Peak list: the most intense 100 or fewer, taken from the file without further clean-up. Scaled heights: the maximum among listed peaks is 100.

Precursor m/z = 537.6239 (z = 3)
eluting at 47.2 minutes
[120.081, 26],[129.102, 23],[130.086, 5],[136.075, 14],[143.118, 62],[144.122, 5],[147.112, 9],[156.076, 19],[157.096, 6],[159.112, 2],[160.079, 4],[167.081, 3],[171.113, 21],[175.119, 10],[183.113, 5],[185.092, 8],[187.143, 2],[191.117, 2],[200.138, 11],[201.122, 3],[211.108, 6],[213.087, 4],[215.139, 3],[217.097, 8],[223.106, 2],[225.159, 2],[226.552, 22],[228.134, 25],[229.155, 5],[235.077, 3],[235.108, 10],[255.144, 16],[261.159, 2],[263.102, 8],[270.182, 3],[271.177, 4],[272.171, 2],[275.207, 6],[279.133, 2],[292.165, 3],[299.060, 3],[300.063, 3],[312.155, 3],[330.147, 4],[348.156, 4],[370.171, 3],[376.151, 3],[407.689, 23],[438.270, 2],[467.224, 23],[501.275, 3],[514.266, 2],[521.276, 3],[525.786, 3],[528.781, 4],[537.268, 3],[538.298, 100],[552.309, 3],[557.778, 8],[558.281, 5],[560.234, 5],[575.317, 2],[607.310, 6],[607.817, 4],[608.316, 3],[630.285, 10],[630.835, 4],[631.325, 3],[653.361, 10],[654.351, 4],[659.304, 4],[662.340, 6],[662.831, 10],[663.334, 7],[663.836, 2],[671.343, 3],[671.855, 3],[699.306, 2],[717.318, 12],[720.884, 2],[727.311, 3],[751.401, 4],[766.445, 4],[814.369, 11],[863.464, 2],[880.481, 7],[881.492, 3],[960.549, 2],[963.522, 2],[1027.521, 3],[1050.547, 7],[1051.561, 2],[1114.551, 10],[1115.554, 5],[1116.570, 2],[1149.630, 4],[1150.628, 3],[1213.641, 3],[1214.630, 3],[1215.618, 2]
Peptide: GIVQVSM(ox)NLTNYKK
How sure: 99%
Mods: oxidation on M7
Elemental formula: C70H119N19O22S
Monoisotopic mass: 1609.8498 Da
Mass error: +0.1 ppm
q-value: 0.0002
Species: Fervidobacterium changbaicum
Neutral mass: 1609.850 Da
Order not shown by the fragments: G1-I2
Interpreted peaks: 129.102 is y1-H2O, 130.086 is y1-NH3, 136.075 is imm(Y), 143.118 is a2, 144.122 is a2 13C, 147.112 is y1, 171.113 is b2, 270.182 is b3, 275.207 is y2, 438.270 is y3, 514.266 is y8++, 552.309 is y4, 557.778 is y9++, 558.281 is y9++ 13C, 575.317 is y10-CH4SO++, 607.310 is y10++, 607.817 is y10++ 13C, 608.316 is y10++ 13C2, 653.361 is y5, 662.340 is y11-H2O++, 662.831 is y11-NH3++, 663.334 is y11-NH3++ 13C, 663.836 is y11-NH3++ 13C2, 671.343 is y11++, 720.884 is y12++, 766.445 is y6, 863.464 is y7-NH3, 880.481 is y7, 963.522 is y8-CH4SO, 1027.521 is y8, 1114.551 is y9, 1115.554 is y9 13C, 1149.630 is y10-CH4SO, 1150.628 is y10-CH4SO 13C

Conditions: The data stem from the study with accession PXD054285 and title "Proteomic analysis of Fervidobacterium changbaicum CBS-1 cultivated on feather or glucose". The sample comes from Fervidobacterium changbaicum. The proteins underwent trypsin digestion. Data were collected on Orbitrap Exploris 480.